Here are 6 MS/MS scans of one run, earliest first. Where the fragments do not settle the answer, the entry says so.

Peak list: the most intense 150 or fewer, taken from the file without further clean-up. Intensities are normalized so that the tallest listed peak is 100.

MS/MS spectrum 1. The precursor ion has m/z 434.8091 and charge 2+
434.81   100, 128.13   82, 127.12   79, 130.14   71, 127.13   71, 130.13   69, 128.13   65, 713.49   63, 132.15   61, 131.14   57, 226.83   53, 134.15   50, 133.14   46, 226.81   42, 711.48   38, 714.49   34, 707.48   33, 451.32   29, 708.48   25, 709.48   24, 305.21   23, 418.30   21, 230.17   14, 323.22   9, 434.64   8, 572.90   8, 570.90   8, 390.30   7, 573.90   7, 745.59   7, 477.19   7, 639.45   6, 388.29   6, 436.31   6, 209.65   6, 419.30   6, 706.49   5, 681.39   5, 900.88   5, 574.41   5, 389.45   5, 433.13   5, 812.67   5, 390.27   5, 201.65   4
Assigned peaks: no assignments
Sequence: not identified

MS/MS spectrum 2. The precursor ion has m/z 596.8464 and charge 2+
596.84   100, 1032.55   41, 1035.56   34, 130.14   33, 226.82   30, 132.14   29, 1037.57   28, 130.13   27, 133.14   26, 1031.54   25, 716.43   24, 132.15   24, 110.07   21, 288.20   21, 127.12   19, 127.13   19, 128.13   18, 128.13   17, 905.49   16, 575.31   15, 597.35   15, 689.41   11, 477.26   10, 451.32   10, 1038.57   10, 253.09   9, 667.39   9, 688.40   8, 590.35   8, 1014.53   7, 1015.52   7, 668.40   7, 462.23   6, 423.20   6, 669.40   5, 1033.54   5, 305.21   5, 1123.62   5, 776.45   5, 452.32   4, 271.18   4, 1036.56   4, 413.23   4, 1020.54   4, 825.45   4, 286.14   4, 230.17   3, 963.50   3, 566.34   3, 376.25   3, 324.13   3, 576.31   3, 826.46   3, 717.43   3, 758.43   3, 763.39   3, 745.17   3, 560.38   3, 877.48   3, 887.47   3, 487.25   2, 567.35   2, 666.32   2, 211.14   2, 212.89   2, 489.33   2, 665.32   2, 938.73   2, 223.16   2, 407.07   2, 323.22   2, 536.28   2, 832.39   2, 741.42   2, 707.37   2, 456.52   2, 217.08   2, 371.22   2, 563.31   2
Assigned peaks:
- 127.12: reporter
- 127.13: reporter
- 128.13: reporter
- 128.13: reporter
- 130.13: reporter
- 130.14: reporter
- 132.14: reporter
- 132.15: reporter
- 133.14: reporter
- 271.18: y2-NH3
- 288.20: y2
- 305.21: whole tag
- 477.26: b2
- 487.25: y4-NH3
- 590.35: b3
- 596.84: prec^2
- 597.35: prec^2 iso1
- 689.41: b4
- 716.43: y6
- 717.43: y6 iso1
- 758.43: b5-H2O
- 776.45: b5
- 887.47: b6-H2O
- 905.49: b6
Sequence: (tmtpro)-GDLVSEIR - favoured

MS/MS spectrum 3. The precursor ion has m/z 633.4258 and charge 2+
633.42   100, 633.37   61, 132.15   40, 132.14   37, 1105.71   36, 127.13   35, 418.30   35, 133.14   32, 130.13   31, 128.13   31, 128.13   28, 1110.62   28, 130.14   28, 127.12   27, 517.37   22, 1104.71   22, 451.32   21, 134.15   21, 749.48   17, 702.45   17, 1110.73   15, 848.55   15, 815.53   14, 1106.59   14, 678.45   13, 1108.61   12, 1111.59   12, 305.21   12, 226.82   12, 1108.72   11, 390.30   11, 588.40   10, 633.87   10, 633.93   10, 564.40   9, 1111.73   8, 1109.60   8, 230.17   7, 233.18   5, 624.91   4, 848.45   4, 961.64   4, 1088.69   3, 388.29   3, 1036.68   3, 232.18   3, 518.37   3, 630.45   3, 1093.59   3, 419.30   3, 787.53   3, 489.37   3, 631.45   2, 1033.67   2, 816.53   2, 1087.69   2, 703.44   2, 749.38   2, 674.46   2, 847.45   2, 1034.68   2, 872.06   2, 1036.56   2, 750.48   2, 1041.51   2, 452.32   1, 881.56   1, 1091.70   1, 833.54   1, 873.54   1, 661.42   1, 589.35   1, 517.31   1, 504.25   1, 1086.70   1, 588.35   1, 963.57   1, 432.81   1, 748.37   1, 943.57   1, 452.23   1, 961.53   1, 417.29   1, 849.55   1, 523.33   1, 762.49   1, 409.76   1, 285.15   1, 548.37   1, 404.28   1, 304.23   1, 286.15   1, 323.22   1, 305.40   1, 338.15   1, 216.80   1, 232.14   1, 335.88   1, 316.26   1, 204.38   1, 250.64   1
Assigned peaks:
- 127.12: reporter
- 127.13: reporter
- 128.13: reporter
- 128.13: reporter
- 130.13: reporter
- 130.14: reporter
- 132.14: reporter
- 132.15: reporter
- 133.14: reporter
- 134.15: reporter
- 285.15: int VAGG
- 305.21: whole tag
- 390.30: a1
- 418.30: b1
- 419.30: b1 iso1
- 451.32: y1
- 452.32: y1 iso1
- 489.37: a2
- 517.37: b2
- 518.37: b2 iso1
- 564.40: y2
- 588.40: b3
- 624.91: prec-NH3^2
- 633.42: prec^2
- 633.93: prec^2 iso1
- 661.42: y4-NH3
- 674.46: a5
- 678.45: y4
- 702.45: b5
- 749.48: y5
- 750.48: y5 iso1
- 787.53: a6
- 815.53: b6
- 816.53: b6 iso1
- 848.55: y6
Sequence: (tmtpro)-IVAGGLK(tmtpro) - uncertain
Another precursor seems to contribute: (tmtpro)-LVIMGGSAGR (2+), giving y2 232.14, y6 504.25, b3 630.45, y8 748.37, y9 847.45

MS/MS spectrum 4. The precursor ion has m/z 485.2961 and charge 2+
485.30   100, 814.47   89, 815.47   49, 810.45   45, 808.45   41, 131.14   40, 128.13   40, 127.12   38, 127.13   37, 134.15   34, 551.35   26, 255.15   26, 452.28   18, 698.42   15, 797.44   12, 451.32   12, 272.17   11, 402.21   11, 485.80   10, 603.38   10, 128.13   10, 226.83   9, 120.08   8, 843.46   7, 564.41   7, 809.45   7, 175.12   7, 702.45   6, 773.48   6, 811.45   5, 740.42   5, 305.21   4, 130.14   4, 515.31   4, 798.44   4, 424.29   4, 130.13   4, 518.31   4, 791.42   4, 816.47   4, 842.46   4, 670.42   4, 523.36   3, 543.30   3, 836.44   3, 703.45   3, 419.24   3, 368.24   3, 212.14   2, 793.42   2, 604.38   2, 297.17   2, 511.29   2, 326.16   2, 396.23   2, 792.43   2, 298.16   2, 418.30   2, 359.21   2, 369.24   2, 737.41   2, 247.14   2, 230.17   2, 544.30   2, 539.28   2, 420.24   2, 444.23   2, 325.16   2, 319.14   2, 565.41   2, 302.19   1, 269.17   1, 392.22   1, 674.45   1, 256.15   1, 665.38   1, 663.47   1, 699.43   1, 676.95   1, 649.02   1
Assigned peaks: no assignments
Sequence: none found

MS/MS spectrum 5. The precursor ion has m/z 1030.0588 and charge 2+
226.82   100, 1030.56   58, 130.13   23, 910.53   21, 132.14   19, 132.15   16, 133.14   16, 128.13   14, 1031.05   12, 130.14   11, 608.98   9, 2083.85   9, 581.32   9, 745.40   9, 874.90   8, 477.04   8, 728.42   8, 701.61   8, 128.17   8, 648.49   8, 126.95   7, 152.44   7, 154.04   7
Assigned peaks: no assignments
Sequence: not identified

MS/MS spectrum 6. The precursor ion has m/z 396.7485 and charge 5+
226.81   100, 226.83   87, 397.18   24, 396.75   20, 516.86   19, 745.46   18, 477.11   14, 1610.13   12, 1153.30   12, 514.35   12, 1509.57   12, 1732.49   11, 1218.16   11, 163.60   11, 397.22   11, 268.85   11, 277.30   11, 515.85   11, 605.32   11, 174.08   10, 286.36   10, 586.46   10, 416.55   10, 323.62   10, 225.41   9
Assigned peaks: no assignments
Sequence: unidentified

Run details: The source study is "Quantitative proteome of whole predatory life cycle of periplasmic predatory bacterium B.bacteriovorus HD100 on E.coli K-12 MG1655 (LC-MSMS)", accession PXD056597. Derived from Bdellovibrio bacteriovorus HD100. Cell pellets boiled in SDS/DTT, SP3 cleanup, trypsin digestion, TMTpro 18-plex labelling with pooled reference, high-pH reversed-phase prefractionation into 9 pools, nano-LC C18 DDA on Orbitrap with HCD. Conditions of this sample: strain: HD100 and K-12 MG1655; material: cell pellet; genotype: wild type; medium: Ca/HEPES buffer. The peptides come from proteins digested with trypsin. Instrument for these spectra: Orbitrap Fusion Lumos.